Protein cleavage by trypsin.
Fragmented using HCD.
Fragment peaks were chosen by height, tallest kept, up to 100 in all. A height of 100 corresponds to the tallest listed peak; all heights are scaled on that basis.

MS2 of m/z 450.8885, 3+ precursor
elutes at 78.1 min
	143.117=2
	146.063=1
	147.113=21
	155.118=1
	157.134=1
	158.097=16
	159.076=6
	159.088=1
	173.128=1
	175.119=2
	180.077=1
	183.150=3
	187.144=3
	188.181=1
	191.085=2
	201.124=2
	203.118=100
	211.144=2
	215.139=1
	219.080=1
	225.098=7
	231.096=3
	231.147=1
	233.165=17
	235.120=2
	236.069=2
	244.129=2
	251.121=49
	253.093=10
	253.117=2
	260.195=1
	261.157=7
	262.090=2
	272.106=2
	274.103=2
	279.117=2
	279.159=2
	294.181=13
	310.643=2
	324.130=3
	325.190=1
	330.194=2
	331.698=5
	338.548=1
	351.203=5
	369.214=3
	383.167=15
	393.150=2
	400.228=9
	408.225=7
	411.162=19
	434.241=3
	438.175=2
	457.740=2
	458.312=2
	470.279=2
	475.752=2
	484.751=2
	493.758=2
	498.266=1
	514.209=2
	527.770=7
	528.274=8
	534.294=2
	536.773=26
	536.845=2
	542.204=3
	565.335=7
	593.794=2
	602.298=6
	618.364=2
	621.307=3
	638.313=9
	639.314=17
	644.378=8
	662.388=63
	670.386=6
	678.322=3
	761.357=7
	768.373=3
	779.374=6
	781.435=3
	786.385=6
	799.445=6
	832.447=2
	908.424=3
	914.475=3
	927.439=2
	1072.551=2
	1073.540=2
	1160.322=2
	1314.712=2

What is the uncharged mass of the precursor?
1349.644 Da, obtained as 3 × (m/z − 1.00728).

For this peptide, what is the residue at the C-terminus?
Lysine, i.e. K.

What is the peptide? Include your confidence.
FMSADHPLGTFK
Confidence: 99%

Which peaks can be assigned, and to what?
147.11 [y1 +K], 294.18 [y2 +F], 565.34 [y5 +LGT], 662.39 [y6 +P], 331.70 [y6 2+], 799.45 [y7 +H], 400.23 [y7 2+], 914.48 [y8 +D], 457.74 [y8 2+], 1072.55 [y10 +SA], 536.77 [y10 2+], 602.30 [y11 2+ +M], 279.12 [b2 +FM], 434.24 [y4-H2O], 644.38 [y6-H2O], 781.44 [y7-H2O], 484.75 [y9-NH3 2+], 527.77 [y10-H2O 2+], 251.12 [a2], 274.10 [internal SAD], 324.13 [internal ADH], 369.21 [internal PLGT], 411.16 [internal SADH], 528.27 [y10-H2O 2+ M+1]

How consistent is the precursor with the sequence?
The computed m/z is 450.8885; the error is therefore -0.1 ppm.

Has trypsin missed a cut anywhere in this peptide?
No missed sites.